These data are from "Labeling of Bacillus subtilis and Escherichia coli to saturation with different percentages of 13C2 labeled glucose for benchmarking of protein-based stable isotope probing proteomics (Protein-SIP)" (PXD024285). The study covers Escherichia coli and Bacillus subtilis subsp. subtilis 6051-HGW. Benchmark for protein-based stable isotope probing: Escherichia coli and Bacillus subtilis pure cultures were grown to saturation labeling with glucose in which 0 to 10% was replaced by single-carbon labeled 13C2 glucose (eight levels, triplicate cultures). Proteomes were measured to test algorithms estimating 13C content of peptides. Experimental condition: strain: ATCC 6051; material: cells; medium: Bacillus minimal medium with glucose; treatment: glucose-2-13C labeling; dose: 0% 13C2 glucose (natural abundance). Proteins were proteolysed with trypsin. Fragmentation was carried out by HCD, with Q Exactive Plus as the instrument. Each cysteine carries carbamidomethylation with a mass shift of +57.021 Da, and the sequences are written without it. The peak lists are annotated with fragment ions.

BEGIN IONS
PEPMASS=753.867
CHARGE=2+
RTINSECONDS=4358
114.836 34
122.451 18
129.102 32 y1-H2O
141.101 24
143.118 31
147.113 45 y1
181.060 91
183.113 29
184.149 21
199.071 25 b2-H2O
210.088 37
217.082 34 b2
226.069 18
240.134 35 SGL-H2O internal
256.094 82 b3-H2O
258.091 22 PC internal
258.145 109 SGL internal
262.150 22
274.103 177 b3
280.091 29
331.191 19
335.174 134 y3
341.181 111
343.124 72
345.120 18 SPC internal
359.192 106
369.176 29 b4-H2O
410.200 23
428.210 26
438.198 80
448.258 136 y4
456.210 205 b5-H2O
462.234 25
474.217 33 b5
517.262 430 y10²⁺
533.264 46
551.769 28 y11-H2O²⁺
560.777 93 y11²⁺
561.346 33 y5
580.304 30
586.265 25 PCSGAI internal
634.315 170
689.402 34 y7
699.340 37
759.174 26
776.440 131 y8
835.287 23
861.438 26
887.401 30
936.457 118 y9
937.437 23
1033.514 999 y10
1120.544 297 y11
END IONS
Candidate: ESGLSPCSGAIIGMK
Chance of being right: 99%
Molecular formula: C62H107N17O22S2
Calculated mass: 1505.7218 Da
Backbone bonds with an ion: 11 of 14
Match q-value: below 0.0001
Source protein: Biotin synthase (bioB, P53557)
Species: Bacillus subtilis